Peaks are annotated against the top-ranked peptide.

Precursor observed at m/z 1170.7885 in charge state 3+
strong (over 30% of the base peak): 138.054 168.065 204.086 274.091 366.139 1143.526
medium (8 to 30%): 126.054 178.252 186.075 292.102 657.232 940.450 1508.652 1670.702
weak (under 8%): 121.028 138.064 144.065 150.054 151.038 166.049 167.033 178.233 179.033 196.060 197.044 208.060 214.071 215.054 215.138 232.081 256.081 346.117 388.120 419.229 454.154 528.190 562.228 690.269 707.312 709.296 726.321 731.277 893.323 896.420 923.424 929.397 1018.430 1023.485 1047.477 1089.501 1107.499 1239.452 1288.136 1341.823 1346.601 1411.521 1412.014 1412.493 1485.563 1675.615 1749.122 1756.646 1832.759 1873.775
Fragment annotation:
m/z 419.229: y4
m/z 726.321: y6 +FC[Carbamidomethyl]
m/z 215.138: b2 +TL
m/z 707.312: b6
m/z 562.228: y5-NH3
m/z 709.296: y6-NH3
m/z 138.054: oxonium HexNAc fragment
m/z 144.065: oxonium HexNAc fragment
m/z 168.065: oxonium HexNAc-2H2O
m/z 186.075: oxonium HexNAc-H2O
m/z 204.086: oxonium HexNAc
m/z 274.091: oxonium NeuAc-H2O
m/z 292.102: oxonium NeuAc
m/z 366.139: oxonium HexHexNAc
m/z 528.190: oxonium Hex2HexNAc
m/z 657.232: oxonium HexHexNAcNeuAc
m/z 940.450: Y0
m/z 1143.526: Y1
m/z 1346.601: Y2
m/z 1508.652: Y3
m/z 1670.702: Y4
m/z 1832.759: Y5
m/z 346.117: int(C[Carbamidomethyl]NA)
Peptide call: TLFC[Carbamidomethyl]N[Glycan:HexNAc5Hex6NeuAc2]ASK
Conf.: 90%
Mods: carbamidomethylation on C4 and an N-glycan of composition HexNAc5Hex6NeuAc2 on N5
Formula: C138H224N18O84S
Backbone bonds with an ion: 3 of 7
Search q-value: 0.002
From protein: C4b-binding protein beta chain (C4BPB, P20851)
Species: Homo sapiens
Residues the ladder does not order: T1-L2, F3-C4, N5-A6, S7-K8

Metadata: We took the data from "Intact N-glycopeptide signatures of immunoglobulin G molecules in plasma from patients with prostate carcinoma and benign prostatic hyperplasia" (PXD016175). Taxonomy: Homo sapiens. The sample: material: blood plasma, purified IgG; clinical group: benign prostatic hyperplasia; extract: HILIC N-glycopeptide enrichment. The proteins underwent trypsin digestion. Instrument used: Orbitrap Fusion Lumos. Fragmentation used: HCD.